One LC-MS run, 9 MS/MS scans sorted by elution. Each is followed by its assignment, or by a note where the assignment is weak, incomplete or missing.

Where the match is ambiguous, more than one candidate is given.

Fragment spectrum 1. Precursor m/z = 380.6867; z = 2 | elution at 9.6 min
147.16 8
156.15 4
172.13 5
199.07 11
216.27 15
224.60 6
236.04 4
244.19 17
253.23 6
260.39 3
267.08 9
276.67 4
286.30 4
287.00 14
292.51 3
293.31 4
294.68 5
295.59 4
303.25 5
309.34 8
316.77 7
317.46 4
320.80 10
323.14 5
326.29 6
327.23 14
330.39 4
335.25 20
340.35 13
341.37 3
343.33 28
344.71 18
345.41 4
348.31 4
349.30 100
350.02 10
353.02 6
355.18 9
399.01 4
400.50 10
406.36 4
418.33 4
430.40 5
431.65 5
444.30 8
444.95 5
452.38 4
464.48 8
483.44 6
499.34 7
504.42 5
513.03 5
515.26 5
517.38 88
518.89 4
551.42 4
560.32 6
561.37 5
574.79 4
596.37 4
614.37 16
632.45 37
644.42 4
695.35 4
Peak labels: 147.16 is y1; 418.33 is y4; 517.38 is y5; 343.33 is b4; 430.40 is b5; 614.37 is b7; 596.37 is b7-H2O; 216.27 is a3; 244.19 is b3 or y2
Possible sequences:
1. GEGVSSPK (prob. 85%)
Error: -22.9 ppm
Backbone bonds with an ion: 4 of 7
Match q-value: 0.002

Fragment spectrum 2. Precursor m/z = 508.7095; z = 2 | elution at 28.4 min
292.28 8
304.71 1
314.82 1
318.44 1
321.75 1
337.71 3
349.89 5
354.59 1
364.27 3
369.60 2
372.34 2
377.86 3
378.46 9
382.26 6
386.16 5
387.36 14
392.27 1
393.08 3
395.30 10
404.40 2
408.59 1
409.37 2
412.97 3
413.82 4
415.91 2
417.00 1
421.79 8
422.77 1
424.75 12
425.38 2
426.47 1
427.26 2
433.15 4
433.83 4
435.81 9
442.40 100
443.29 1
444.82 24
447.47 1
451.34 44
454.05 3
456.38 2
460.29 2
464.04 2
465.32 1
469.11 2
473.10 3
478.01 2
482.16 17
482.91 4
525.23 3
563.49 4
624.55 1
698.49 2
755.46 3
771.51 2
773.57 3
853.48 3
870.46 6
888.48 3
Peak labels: 563.49 is y5; 773.57 is y7; 387.36 is y7 2+; 451.34 is y9 2+; 454.05 is b5; 870.46 is b9; 755.46 is y7-H2O; 378.46 is y7-H2O 2+; 442.40 is y9-H2O 2+; 525.23 is a6
Possible sequences:
1. DGAGDVAFVK with a calcium ion in place of two protons (+37.947 Da); the site is not settled (prob. 90%)

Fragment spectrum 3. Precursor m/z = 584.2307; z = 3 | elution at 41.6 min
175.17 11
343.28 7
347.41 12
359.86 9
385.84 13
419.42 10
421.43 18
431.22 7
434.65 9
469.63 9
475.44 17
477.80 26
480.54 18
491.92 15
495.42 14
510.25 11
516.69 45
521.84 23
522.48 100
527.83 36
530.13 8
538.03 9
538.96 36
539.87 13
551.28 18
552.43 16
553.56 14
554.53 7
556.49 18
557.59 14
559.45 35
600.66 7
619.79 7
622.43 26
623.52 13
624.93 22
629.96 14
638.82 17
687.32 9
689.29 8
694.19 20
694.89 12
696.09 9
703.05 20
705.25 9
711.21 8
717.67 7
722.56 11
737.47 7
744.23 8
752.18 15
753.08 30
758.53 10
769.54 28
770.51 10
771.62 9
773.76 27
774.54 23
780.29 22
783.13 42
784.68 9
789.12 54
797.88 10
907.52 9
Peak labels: nothing assigned
Possible sequences: unknown

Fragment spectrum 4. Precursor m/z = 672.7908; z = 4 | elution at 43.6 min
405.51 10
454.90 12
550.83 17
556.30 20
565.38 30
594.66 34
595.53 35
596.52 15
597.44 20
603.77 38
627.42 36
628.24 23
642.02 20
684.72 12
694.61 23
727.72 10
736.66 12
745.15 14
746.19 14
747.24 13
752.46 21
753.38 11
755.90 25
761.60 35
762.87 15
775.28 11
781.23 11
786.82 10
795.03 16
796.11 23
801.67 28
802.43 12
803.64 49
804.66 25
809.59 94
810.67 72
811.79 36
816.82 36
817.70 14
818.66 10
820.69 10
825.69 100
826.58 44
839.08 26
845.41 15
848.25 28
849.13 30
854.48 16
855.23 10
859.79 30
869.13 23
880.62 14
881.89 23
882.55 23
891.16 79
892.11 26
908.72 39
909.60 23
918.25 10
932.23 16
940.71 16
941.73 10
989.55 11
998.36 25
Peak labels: nothing assigned
Possible sequences: no reliable match

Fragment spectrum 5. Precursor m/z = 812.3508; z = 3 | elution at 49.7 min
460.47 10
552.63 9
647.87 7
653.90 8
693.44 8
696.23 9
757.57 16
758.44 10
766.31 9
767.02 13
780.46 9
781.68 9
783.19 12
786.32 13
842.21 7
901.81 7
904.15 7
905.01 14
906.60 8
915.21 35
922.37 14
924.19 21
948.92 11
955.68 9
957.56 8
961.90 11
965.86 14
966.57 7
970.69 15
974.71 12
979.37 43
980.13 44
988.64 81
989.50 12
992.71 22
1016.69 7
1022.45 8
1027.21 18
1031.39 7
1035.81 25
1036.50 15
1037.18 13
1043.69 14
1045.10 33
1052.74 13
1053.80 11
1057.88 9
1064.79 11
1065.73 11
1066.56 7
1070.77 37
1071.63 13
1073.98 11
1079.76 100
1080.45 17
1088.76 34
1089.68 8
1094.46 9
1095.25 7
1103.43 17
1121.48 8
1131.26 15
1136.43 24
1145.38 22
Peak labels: 460.47 is y4; 1052.74 is y19 2+; 906.60 is b8; 766.31 is b14 2+; 924.19 is b17 2+; 988.64 is b18 2+; 1045.10 is b19 2+; 1088.76 is b20 2+; 915.21 is b17-H2O 2+; 1079.76 is b20-H2O 2+; 979.37 is y18 2+ or b18-H2O 2+
Possible sequences:
1. ETTFNSLLC(cam)PSGGEVSEELSLK with a calcium ion in place of two protons (+37.947 Da); the site is not settled (prob. 40%)

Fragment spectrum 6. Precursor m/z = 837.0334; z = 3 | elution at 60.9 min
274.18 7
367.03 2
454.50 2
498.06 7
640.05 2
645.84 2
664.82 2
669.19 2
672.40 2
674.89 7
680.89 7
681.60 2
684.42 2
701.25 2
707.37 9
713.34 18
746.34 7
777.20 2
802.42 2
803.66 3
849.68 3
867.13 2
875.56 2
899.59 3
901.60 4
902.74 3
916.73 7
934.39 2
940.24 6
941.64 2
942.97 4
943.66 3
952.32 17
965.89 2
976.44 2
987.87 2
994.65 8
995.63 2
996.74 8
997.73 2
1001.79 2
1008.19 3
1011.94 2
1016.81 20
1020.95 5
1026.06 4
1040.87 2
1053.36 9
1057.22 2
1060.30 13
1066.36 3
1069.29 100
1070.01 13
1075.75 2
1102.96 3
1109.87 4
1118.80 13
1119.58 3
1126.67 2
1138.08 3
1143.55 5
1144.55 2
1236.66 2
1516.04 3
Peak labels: 994.65 is y9; 1069.29 is y19 2+; 1118.80 is y20 2+; 274.18 is b2; 940.24 is b16 2+; 996.74 is b17 2+; 1053.36 is b18 2+; 1102.96 is b19 2+; 1138.08 is b20 2+; 1060.30 is y19-H2O 2+; 995.63 is y9 isotope
Possible sequences:
1. SWVPHTFESELSDPVELLVAES + a calcium ion in place of two protons (+37.947 Da) (site open) (prob. 40%)

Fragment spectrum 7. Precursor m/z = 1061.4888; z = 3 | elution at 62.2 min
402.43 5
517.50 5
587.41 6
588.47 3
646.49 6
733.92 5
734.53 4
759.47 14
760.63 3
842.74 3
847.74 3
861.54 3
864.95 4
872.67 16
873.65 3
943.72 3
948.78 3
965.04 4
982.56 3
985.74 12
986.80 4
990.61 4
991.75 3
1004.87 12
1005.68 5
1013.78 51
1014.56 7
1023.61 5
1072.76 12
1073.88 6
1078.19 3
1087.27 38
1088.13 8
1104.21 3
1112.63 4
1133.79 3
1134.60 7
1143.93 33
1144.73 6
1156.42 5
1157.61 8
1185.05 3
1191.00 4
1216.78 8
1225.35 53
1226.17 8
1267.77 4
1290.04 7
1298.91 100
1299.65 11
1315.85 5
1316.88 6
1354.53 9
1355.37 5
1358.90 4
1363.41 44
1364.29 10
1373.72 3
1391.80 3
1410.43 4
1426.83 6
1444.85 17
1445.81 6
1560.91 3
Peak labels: 402.43 is y3; 517.50 is y4; 646.49 is y5; 759.47 is y6; 872.67 is y7; 985.74 is y8; 1072.76 is y9; 1315.85 is y11; 1444.85 is y12; 864.95 is y14 2+; 965.04 is y16 2+; 1013.78 is y17 2+; 1087.27 is y18 2+; 1143.93 is y19 2+; 1225.35 is y20 2+; 1298.91 is y21 2+; 1363.41 is y22 2+; 587.41 is b5; 734.53 is b6; 1157.61 is b9; 1004.87 is y17-H2O 2+; 1078.19 is y18-H2O 2+; 1354.53 is y22-H2O 2+; 760.63 is y6 isotope; 873.65 is y7 isotope; 986.80 is y8 isotope; 1073.88 is y9 isotope; 1445.81 is y12 isotope
Possible sequences:
1. DVDKEFYLFPTVFDENESLLLEDNIR with a sodium ion in place of a proton (+21.982 Da); the site is not settled (prob. 90%)

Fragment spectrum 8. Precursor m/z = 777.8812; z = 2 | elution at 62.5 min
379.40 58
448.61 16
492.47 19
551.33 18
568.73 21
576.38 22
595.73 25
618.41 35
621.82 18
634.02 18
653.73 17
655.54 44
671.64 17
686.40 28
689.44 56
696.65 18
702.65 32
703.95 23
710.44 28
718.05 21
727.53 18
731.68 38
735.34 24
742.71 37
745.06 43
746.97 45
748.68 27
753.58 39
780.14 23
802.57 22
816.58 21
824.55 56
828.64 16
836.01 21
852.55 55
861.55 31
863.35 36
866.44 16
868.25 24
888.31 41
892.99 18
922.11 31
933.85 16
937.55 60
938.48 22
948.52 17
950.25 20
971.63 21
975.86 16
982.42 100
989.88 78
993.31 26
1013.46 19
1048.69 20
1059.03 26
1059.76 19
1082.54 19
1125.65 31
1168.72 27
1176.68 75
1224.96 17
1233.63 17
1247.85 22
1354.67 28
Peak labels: 379.40 is y3; 492.47 is y4; 753.58 is y6; 824.55 is y7; 937.55 is y8; 1125.65 is y10; 1224.96 is y11; 618.41 is b6; 731.68 is b7; 802.57 is b8; 1176.68 is b11; 1233.63 is b12; 938.48 is y8 isotope
Possible sequences:
1. (cam)-AAMVGMLANFLGFR (prob. 50%)
2. AAM(cam)VGMLANFLGFR (prob. 15%)
Localization is not certain.

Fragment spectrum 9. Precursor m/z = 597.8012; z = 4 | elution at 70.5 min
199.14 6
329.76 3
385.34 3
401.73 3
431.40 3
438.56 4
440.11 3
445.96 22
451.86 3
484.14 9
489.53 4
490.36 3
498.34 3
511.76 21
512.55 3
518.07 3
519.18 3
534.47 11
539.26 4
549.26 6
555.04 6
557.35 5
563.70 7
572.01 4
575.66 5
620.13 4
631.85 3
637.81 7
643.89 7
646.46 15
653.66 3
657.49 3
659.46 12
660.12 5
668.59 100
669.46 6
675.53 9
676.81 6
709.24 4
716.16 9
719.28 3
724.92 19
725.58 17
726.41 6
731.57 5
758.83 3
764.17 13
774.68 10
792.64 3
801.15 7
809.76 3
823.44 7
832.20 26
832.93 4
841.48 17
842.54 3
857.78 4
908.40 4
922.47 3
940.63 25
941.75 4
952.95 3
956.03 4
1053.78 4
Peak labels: 675.53 is y6; 620.13 is y11 2+; 668.59 is y12 2+; 724.92 is y13 2+; 774.68 is y14 2+; 832.20 is y15 2+; 484.14 is b5; 841.48 is b8; 940.63 is b9; 1053.78 is b10; 657.49 is y6-H2O; 716.16 is y13-H2O 2+; 922.47 is b9-H2O; 842.54 is b8 isotope; 941.75 is b9 isotope
Possible sequences:
1. VPTADLEDVLPLAEDITNILSK and a sodium ion in place of a proton (+21.982 Da), position not fixed by the fragments (prob. 40%)

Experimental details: The sample was prepared from Homo sapiens. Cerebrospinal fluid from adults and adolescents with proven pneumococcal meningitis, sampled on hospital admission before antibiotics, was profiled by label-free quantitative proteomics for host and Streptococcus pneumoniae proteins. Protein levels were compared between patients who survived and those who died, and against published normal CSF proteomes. Digest: trypsin. Instrument: LTQ Orbitrap; fragmentation: CID. The fragment scans are low resolution (about ±0.5 m/z).